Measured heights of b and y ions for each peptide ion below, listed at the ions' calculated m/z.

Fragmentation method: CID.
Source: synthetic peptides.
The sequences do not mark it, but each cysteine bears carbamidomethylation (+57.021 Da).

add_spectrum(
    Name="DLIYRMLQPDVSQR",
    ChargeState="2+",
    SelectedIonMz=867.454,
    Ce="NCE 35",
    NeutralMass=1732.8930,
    peaks=[(303.178, 20, "y2"), (342.202, 10, "b3"), (390.210, 20, "y3"), (471.754, 30, "y8++"), (489.278, 600, "y4"), (604.305, 20, "y5"), (615.325, 20, "y10++"), (661.367, 50, "b5"), (696.856, 30, "y11++"), (701.358, 200, "y6"), (753.398, 30, "y12++"), (792.407, 30, "b6"), (809.940, 1000, "y13++"), (829.416, 60, "y7"), (905.491, 50, "b7"), (942.500, 60, "y8"), (1033.550, 190, "b8"), (1073.541, 100, "y9"), (1130.603, 90, "b9"), (1229.642, 20, "y10"), (1245.630, 550, "b10"), (1344.698, 40, "b11"), (1431.730, 20, "b12"), (1559.789, 50, "b13")]
)

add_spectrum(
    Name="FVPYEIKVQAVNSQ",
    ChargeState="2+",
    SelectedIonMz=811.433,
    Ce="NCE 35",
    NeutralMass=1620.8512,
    peaks=[(348.151, 30, "y3"), (447.220, 20, "y4"), (518.257, 70, "y5"), (558.306, 10, "y10++"), (588.327, 110, "b10++"), (636.303, 20, "b5"), (637.861, 20, "b11++"), (639.838, 50, "y11++"), (646.315, 20, "y6"), (688.364, 1000, "y12++"), (694.882, 30, "b12++"), (737.899, 500, "y13++"), (745.384, 40, "y7"), (749.387, 50, "b6"), (873.479, 50, "y8"), (877.482, 20, "b7"), (976.550, 30, "b8"), (986.563, 40, "y9"), (1104.609, 100, "b9"), (1115.605, 10, "y10"), (1175.646, 40, "b10"), (1274.714, 90, "b11"), (1278.669, 30, "y11"), (1375.722, 30, "y12"), (1388.757, 30, "b12"), (1475.789, 20, "b13")]
)

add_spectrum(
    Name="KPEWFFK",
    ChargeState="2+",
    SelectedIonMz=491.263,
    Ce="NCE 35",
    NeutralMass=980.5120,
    peaks=[(147.113, 51, "y1"), (226.155, 114, "b2"), (294.181, 63, "y2"), (344.676, 38, "b5++"), (355.198, 51, "b3"), (418.211, 51, "b6++"), (427.216, 354, "y6++"), (441.250, 127, "y3"), (541.277, 38, "b4"), (627.329, 139, "y4"), (688.345, 139, "b5"), (756.372, 203, "y5"), (835.414, 228, "b6"), (853.424, 1000, "y6")]
)

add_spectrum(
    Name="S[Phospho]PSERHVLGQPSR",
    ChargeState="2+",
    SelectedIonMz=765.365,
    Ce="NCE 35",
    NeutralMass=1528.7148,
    peaks=[(359.204, 20, "y3"), (525.302, 70, "y9++"), (544.284, 10, "y5"), (589.823, 40, "y10++"), (633.339, 710, "y11++"), (634.793, 10, "b11++"), (657.368, 10, "y6"), (681.865, 1000, "y12++"), (756.436, 490, "y7"), (893.495, 20, "y8"), (1171.526, 10, "b10")]
)

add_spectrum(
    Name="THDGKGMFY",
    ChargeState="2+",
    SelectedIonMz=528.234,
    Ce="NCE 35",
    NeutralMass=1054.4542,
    peaks=[(182.081, 180, "y1"), (239.114, 510, "b2"), (329.150, 200, "y2"), (354.141, 140, "b3"), (364.163, 10, "b7++"), (411.162, 40, "b4"), (437.697, 710, "b8++"), (477.711, 600, "y8++"), (539.257, 50, "b5"), (596.279, 40, "b6"), (645.307, 10, "y5"), (702.328, 240, "y6"), (727.319, 250, "b7"), (817.355, 1000, "y7"), (874.388, 210, "b8")]
)

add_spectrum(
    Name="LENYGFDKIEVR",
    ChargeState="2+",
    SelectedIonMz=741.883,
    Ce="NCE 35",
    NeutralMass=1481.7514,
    peaks=[(243.134, 50, "b2"), (274.187, 100, "y2"), (403.230, 120, "y3"), (484.230, 10, "b8++"), (516.314, 120, "y4"), (563.798, 50, "y9++"), (620.820, 1000, "y10++"), (685.341, 100, "y11++"), (724.330, 90, "b6"), (759.436, 40, "y6"), (839.357, 10, "b7"), (967.452, 80, "b8"), (1080.536, 80, "b9"), (1209.579, 60, "b10"), (1240.632, 110, "y10"), (1308.647, 50, "b11")]
)

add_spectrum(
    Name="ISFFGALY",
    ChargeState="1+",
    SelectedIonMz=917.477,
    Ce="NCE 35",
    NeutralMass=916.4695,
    peaks=[(348.192, 10, "b3"), (423.224, 30, "y4"), (495.260, 30, "b4"), (552.282, 10, "b5"), (570.292, 121, "y5"), (623.319, 626, "b6"), (717.361, 131, "y6"), (736.403, 1000, "b7"), (804.393, 40, "y7")]
)

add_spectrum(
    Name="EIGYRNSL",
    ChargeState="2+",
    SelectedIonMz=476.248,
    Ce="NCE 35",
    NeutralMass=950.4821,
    peaks=[(219.134, 190, "y2"), (243.134, 260, "b2"), (326.674, 20, "y5++"), (333.177, 110, "y3"), (355.185, 750, "y6++"), (410.701, 110, "b7++"), (411.727, 20, "y7++"), (463.219, 20, "b4"), (489.278, 510, "y4"), (652.341, 80, "y5"), (709.363, 1000, "y6"), (733.363, 20, "b6"), (820.395, 40, "b7")]
)